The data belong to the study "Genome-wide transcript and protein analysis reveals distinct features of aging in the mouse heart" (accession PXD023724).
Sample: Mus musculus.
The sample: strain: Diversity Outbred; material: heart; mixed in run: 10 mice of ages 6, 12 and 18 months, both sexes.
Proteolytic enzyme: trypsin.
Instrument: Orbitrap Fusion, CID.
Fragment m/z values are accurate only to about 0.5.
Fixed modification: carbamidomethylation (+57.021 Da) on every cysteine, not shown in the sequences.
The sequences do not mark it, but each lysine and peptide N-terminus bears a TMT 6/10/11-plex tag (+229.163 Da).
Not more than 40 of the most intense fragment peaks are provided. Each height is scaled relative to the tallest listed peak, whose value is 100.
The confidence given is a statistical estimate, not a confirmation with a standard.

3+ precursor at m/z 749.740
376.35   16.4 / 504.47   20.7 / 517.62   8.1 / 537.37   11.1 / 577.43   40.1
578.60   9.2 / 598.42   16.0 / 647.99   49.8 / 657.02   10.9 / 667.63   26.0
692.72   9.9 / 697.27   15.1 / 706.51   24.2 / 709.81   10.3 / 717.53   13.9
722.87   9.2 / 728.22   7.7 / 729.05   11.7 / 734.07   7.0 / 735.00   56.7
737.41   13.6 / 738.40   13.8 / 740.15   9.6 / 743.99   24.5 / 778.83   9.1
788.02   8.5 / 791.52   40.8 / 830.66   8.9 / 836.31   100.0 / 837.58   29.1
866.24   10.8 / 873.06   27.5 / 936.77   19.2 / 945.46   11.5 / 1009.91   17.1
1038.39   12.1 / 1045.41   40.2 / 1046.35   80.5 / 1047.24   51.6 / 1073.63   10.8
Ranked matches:
#1 STVSLIWSAPVYDGGSK with a sodium ion in place of a proton (+21.982 Da) (unlocalised) (40%)
Precursor neutral mass: 2246.198 Da
Peaks accounted for:
y(1) 376.35
y(4) 577.43
y(8) 1073.63
y(8)++ 537.37
y(11)++ 709.81
y(14)++ 866.24
b(5) 717.53
b(6) 830.66
b(13)++ 836.31
b(16)++ 936.77
precursor-H2O+++ 743.99
y(4) isotope 578.60